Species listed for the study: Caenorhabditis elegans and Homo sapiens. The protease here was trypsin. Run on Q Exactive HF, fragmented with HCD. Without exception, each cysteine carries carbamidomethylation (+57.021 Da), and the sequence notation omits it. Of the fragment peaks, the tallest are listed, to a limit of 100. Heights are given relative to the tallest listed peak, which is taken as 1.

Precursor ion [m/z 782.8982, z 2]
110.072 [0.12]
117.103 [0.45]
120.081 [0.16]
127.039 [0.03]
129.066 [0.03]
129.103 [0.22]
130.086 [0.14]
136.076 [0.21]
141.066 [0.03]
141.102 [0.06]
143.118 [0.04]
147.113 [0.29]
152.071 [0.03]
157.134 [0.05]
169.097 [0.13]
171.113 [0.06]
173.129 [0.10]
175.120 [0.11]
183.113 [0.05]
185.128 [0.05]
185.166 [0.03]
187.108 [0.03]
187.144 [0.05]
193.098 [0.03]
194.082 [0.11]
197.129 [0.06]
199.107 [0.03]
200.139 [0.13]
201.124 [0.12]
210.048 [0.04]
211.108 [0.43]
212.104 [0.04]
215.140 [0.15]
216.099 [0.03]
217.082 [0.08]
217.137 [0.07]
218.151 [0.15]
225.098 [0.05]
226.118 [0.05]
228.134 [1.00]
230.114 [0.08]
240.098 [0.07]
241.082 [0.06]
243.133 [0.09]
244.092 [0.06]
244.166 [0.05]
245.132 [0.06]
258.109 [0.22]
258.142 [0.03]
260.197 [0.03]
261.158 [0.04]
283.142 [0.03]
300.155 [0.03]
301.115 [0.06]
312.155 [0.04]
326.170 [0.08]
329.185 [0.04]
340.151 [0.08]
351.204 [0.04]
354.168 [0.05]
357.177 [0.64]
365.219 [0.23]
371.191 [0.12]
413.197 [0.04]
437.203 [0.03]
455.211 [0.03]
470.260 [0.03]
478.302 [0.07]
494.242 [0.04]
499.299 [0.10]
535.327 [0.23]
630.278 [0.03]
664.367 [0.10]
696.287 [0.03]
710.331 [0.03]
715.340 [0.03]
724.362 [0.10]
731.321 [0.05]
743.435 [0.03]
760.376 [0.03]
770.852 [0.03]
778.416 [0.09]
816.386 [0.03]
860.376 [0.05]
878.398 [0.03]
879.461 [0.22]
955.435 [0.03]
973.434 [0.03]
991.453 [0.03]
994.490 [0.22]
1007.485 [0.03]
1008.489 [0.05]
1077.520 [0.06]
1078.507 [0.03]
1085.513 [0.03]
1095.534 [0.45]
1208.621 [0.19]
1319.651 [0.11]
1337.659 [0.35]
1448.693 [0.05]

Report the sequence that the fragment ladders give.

The precursor sits at m/z 782.8982 with charge 2+, so the neutral mass is 1563.782 Da.

y series, read from the C-terminus, starting from water plus a proton (19.018):
y1 147.113: +128.095 = K
y2 218.151: +71.038 = A
y3 365.219: +147.068 = F
y4 478.302: +113.083 = L/I
y5 535.327: +57.025 = G
y6 664.367: +129.040 = E
y7 778.416: +114.049 = N
y8 879.461: +101.045 = T
y9 994.490: +115.029 = D
y10 1095.534: +101.044 = T
y11 1208.621: +113.087 = L/I
y12 1337.659: +129.038 = E
What is left from the last y ion to MH+: 227.13 = maybe A + R, or L/I + N, or Q + V; order not shown

b series (read from the N-terminus; start 1.007, a proton):
b2 228.134: +227.127 = maybe A + R, or L/I + N, or Q + V; order not shown
b3 357.177: +129.043 = E
b4 470.260: +113.083 = L/I

These steps get as far as (227.127 Da)ELTDTNEGLFAK, leaving the gaps open. Any L could be I.

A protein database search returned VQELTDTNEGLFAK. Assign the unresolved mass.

- VQ: calculated 227.127, observed 227.127
Peptide mass: 1563.778 Da (calculated).

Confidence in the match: 0.99
Explained peaks:
- 120.081: imm(F)
- 129.103: y1-18
- 130.086: y1-17
- 143.118: GL-28 internal
- 147.113: y1
- 171.113: GL internal
- 187.144: LT-28 internal
- 197.129: LT-18 internal
- 200.139: a2
- 201.124: y2-17
- 211.108: b2-17
- 215.140: LT internal
- 216.099: TN internal
- 217.082: TD internal
- 218.151: y2
- 228.134: b2
- 230.114: QE-28 internal
- 240.098: QE-18 internal
- 243.133: EL internal
- 244.092: NE internal
- 258.109: QE internal
- 261.158: LF internal
- 300.155: EGL internal
- 301.115: NEG internal
- 329.185: a3
- 340.151: b3-17
- 357.177: b3
- 365.219: y3
- 371.191: QEL internal
- 470.260: b4
- 478.302: y4
- 535.327: y5
- 664.367: y6
- 724.362: y13-18^2
- 778.416: y7
- 879.461: y8
- 994.490: y9
- 1077.520: y10-18
- 1078.507: y10-17
- 1095.534: y10
- 1208.621: y11
- 1319.651: y12-18
- 1337.659: y12
- 1448.693: y13-17